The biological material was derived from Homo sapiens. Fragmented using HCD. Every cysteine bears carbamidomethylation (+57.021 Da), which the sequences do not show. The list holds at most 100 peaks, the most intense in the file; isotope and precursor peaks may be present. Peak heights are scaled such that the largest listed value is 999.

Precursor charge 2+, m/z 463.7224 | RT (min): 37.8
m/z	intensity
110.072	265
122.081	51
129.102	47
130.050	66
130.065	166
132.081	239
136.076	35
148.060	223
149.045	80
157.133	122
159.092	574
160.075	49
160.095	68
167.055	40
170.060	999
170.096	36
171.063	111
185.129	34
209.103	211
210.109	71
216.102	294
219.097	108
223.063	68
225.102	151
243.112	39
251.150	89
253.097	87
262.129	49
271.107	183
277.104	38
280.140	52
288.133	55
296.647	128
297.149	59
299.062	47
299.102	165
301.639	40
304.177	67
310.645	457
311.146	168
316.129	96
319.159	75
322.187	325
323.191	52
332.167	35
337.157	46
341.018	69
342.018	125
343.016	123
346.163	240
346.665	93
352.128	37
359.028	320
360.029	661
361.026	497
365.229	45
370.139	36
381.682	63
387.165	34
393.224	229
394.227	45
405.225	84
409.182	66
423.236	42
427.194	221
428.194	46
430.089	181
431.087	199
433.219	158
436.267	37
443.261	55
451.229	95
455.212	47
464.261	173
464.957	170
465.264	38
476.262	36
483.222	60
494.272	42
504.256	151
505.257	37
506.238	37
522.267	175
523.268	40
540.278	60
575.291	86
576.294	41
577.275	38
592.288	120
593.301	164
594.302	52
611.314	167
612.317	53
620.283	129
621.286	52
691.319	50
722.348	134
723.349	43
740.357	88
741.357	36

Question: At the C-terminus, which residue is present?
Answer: The residue is glutamate (E).

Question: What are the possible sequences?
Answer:
* WEALHAAE [almost certain, 99%]

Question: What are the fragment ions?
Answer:
* 148.060 = y1+
* 219.097 = y2+
* 427.194 = y4+
* 540.278 = y5+
* 611.314 = y6+
* 740.357 = y7+
* 316.129 = b2+
* 387.165 = b3+
* 319.159 = b5++
* 130.050 = y1-H2O+
* 409.182 = y4-H2O+
* 522.267 = y5-H2O+
* 593.301 = y6-H2O+
* 722.348 = y7-H2O+
* 288.133 = a2+
* 455.212 = precursor-NH3++
* 280.140 = HAA internal
* 322.187 = ALH internal
* 393.224 = ALHA internal
* 451.229 = EALH internal
* 110.072 = imm. H
* 159.092 = imm. W
* 160.095 = imm. W M+1
* 323.191 = ALH internal M+1
* 394.227 = ALHA internal M+1
* 428.194 = y4+ M+1
* 523.268 = y5-H2O+ M+1
* 594.302 = y6-H2O+ M+1
* 612.317 = y6+ M+1
* 723.349 = y7-H2O+ M+1
* 741.357 = y7+ M+1

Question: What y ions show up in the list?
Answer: y1, y2, y4, y5, y6 and y7.

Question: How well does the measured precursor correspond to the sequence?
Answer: Calculated m/z: 463.7220; error: +0.9 ppm.